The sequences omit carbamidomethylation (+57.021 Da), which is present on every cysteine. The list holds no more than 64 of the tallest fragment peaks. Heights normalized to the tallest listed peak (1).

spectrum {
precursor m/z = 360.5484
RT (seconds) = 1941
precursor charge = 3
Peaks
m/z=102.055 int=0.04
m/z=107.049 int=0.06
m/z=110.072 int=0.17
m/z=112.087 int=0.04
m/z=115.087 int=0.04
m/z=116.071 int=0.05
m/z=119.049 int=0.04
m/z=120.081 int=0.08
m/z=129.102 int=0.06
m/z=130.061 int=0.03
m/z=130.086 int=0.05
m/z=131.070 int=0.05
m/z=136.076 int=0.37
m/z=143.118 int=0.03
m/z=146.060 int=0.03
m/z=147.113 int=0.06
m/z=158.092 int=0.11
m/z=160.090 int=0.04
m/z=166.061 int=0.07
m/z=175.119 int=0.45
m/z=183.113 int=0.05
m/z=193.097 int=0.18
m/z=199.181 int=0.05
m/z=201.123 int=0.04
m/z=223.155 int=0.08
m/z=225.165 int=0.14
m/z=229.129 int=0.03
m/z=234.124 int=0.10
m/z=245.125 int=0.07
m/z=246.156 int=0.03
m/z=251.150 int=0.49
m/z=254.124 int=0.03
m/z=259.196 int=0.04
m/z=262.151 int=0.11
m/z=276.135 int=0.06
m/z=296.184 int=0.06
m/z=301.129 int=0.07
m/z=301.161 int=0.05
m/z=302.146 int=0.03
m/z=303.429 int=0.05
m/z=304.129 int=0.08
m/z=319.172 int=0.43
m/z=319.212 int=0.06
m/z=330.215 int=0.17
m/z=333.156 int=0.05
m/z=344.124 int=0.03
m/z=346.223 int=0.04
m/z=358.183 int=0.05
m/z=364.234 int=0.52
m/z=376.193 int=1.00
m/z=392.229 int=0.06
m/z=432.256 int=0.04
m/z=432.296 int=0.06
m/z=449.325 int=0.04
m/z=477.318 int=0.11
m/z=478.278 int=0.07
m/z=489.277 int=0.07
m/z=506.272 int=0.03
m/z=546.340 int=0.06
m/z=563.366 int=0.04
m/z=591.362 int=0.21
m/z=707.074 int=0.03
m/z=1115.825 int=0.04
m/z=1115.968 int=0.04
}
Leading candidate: LHLLNLGGSR (confidence 99%)
PTMs: none
Calculated monoisotopic mass: 1078.6247 Da
Intensity explained: 61%
Bond coverage: 8 of 9
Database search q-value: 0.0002
What each peak is: 110.072 (immonium H), 112.087 (immonium R-NH3), 158.092 (y1-NH3), 160.090 (y3(2+)), 175.119 (y1), 223.155 (a2), 245.125 (y2-NH3), 251.150 (b2), 262.151 (y2), 296.184 (b5(2+)), 301.161 (y3-H2O), 302.146 (y3-NH3), 319.172 (y3), 346.223 (b3-H2O), 358.183 (y4-H2O), 364.234 (b3), 376.193 (y4), 449.325 (a4), 477.318 (b4), 478.278 (int HLLN), 489.277 (y5), 563.366 (a5), 591.362 (b5)

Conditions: Digestion protease: trypsin. Spectra from Q Exactive HF-X.